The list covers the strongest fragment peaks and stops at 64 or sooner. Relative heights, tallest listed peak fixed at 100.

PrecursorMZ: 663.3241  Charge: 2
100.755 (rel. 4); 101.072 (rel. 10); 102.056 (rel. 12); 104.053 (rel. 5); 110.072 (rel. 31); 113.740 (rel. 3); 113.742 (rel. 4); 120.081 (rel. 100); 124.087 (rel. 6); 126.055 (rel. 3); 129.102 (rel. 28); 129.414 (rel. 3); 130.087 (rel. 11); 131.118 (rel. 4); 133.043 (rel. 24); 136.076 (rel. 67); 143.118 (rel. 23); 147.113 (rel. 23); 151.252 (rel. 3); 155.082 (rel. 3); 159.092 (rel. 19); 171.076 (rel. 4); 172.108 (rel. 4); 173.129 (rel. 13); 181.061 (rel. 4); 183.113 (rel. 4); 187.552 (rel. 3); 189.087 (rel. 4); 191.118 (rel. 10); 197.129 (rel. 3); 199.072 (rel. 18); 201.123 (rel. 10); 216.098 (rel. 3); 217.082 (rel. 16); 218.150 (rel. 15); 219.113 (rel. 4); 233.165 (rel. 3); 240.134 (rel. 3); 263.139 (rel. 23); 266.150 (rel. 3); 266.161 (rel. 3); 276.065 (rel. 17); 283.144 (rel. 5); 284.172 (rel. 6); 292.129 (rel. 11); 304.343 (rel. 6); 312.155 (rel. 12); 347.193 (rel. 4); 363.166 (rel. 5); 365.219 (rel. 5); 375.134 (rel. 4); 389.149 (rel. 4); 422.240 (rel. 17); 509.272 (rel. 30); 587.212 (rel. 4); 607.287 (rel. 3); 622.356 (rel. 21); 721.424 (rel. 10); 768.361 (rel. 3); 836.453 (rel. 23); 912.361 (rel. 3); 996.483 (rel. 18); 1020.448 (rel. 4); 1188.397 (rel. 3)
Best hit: ESLC[Carbamidomethyl]DVISGFAK [confident]
Calculated mass: 1324.6333 Da
Share of listed intensity explained: 61%
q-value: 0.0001
Neutral mass: 1324.634 Da
Order not shown by the fragments: E1-S2
Peak assignments: y1 at 147.113 | y2 at 218.150 | y3 at 365.219 | y4 at 422.240 | y5 at 509.272 | y6 at 622.356 | y7 at 721.424 | y8 at 836.453 | y9 at 996.483 | b2 at 217.082 | y1-H2O at 129.102 | y1-NH3 at 130.087 | y2-NH3 at 201.123 | b2-H2O at 199.072 | b3-H2O at 312.155 | b5-H2O at 587.212 | a1 at 102.056 | a2 at 189.087 | int. FA-CO at 191.118 | int. FA at 219.113 | int. C[Carbamidomethyl]D at 276.065 | int. SGF at 292.129 | int. SGFA at 363.166 | int. C[Carbamidomethyl]DV at 375.134 | int. LC[Carbamidomethyl]D at 389.149 | immonium F at 120.081 | immonium C(cam) at 133.043

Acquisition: Digestion protease: trypsin. The spectra were recorded on Q Exactive.